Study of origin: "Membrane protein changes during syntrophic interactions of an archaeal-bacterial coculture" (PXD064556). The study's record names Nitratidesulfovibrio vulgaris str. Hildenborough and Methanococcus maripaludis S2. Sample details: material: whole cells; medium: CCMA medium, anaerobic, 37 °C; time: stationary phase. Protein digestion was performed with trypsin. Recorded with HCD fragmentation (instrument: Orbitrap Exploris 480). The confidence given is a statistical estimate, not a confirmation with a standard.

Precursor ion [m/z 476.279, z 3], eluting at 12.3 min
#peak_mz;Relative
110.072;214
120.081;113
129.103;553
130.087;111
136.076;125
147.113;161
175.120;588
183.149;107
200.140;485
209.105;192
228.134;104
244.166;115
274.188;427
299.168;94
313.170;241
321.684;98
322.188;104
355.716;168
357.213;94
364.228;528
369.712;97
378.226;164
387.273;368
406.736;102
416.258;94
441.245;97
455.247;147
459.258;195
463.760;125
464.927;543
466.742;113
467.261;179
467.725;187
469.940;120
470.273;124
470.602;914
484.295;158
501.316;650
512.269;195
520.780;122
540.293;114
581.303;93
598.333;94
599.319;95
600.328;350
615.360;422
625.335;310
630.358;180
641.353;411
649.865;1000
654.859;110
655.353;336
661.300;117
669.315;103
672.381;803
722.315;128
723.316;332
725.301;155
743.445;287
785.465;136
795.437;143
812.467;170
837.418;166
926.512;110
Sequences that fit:
* KVREELGNNLVR (0.99)
Modified residues: none | Formula: C60H107N21O19 | Monoisotopic mass: 1425.8052 Da | Bond coverage: 9 of 11 | From protein: histidine kinase (DVU_2968, Q726Y8) | Precursor neutral mass: 1425.815 Da
Ion assignments:
- 175.120: y1
- 200.140: internal NL-CO
- 228.134: internal NL
- 274.188: y2
- 313.170: b5-NH3²⁺
- 321.684: b5²⁺
- 369.712: b6-NH3²⁺
- 378.226: b6²⁺
- 387.273: y3
- 406.736: b7²⁺
- 441.245: internal NNLV
- 455.247: b8-NH3²⁺
- 463.760: b8²⁺
- 470.273: p-H2O³⁺
- 470.602: p-NH3³⁺
- 501.316: y4
- 512.269: b9-NH3²⁺
- 520.780: b9²⁺
- 598.333: y5-NH3
- 600.328: y10²⁺
- 615.360: y5
- 625.335: b5-NH3
- 641.353: y11-NH3²⁺
- 649.865: y11²⁺
- 655.353: y6-NH3
- 672.381: y6
- 785.465: y7
- 795.437: b7-NH3
- 812.467: b7
- 926.512: b8